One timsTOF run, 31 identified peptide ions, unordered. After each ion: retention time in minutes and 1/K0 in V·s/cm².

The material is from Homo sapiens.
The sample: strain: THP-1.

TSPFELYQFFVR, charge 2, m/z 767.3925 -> 1/K0 1.024, RT 90.2 min
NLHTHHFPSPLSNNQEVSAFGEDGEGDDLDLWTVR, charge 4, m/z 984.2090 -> 1/K0 0.948, RT 75.8 min
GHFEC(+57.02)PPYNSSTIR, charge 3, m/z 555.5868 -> 1/K0 0.794, RT 27.9 min
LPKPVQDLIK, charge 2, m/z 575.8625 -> 1/K0 0.916, RT 46.4 min
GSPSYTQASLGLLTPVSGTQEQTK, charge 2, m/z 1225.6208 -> 1/K0 1.290, RT 69.9 min
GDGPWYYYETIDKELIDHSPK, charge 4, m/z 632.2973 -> 1/K0 0.859, RT 83.0 min
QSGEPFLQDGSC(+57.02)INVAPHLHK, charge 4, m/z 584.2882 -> 1/K0 0.857, RT 53.6 min
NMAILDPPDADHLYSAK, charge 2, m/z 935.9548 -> 1/K0 1.136, RT 63.2 min
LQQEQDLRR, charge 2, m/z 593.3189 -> 1/K0 0.908, RT 7.4 min
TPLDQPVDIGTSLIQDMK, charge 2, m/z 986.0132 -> 1/K0 1.154, RT 86.0 min
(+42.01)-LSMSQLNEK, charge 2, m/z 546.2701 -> 1/K0 0.868, RT 35.8 min
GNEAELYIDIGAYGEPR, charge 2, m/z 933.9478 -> 1/K0 1.229, RT 73.9 min
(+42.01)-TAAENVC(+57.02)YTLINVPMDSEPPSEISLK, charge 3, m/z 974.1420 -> 1/K0 1.044, RT 89.0 min
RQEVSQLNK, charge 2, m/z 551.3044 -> 1/K0 0.851, RT 6.0 min
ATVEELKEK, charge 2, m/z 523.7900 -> 1/K0 0.864, RT 8.0 min
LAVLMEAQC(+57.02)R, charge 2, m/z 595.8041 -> 1/K0 0.898, RT 41.3 min
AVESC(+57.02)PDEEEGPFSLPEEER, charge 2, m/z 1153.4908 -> 1/K0 1.185, RT 61.1 min
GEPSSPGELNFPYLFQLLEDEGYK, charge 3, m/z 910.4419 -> 1/K0 0.980, RT 95.0 min
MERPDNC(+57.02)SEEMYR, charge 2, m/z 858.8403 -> 1/K0 1.041, RT 17.5 min
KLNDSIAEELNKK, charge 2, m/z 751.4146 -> 1/K0 1.001, RT 9.7 min
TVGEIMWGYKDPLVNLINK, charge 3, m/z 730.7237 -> 1/K0 0.882, RT 84.3 min
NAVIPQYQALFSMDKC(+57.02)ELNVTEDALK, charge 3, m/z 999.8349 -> 1/K0 1.048, RT 84.8 min
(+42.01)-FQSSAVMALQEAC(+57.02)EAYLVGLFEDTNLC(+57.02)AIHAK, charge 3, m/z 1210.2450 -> 1/K0 1.377, RT 95.2 min
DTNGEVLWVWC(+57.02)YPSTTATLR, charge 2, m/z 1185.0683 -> 1/K0 1.270, RT 87.9 min
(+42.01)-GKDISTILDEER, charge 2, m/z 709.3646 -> 1/K0 0.978, RT 63.7 min
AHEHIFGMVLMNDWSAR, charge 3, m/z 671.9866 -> 1/K0 0.874, RT 71.6 min
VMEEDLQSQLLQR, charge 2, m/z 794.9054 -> 1/K0 1.048, RT 59.2 min
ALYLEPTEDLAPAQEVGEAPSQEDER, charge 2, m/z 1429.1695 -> 1/K0 1.362, RT 71.2 min
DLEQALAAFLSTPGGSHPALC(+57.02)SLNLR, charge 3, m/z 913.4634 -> 1/K0 1.002, RT 93.2 min
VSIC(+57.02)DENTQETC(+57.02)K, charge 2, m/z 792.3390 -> 1/K0 0.989, RT 15.5 min
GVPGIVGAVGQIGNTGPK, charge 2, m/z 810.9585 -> 1/K0 1.157, RT 65.5 min